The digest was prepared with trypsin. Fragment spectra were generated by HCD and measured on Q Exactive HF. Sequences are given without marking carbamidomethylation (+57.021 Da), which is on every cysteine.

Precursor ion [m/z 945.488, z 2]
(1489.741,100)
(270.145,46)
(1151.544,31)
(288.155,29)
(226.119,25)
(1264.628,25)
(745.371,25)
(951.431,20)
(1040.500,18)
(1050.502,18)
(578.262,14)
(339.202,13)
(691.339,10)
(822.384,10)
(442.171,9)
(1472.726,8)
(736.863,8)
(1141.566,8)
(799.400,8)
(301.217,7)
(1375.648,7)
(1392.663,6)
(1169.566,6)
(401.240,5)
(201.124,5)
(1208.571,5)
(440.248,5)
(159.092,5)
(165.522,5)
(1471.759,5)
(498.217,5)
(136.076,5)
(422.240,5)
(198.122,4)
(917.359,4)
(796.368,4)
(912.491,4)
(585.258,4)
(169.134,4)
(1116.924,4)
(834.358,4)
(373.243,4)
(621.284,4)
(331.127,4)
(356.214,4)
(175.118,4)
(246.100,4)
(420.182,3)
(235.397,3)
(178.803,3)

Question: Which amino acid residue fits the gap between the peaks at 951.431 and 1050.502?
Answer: The match is valine (V): gap 99.071, residue mass 99.068.

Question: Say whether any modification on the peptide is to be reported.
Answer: No modification to report.

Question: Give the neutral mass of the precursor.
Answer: It is 1888.961 Da, since (m/z − 1.00728) × 2 gives that value.

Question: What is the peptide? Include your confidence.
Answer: SSIIPQLTVEMINDMAK (prob. 0.99)

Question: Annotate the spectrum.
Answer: 1489.741 (y13) | 270.145 (b3-H2O) | 1151.544 (y10) | 288.155 (b3) | 226.119 (int. PQ) | 1264.628 (y11) | 745.371 (y13^2) | 951.431 (y8) | 1050.502 (y9) | 578.262 (y5) | 339.202 (int. IPQ) | 691.339 (y6) | 822.384 (y7) | 1472.726 (y13-NH3) | 736.863 (y13-NH3^2) | 1375.648 (y12-NH3) | 401.240 (b4) | 201.124 (y2-NH3) | 440.248 (int. PQLT) | 198.122 (int. PQ-CO) | 373.243 (a4)

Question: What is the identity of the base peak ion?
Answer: At m/z 1489.741 the ion is y13, which denotes the last 13 residues (PQLTVEMINDMAK), charge 1+.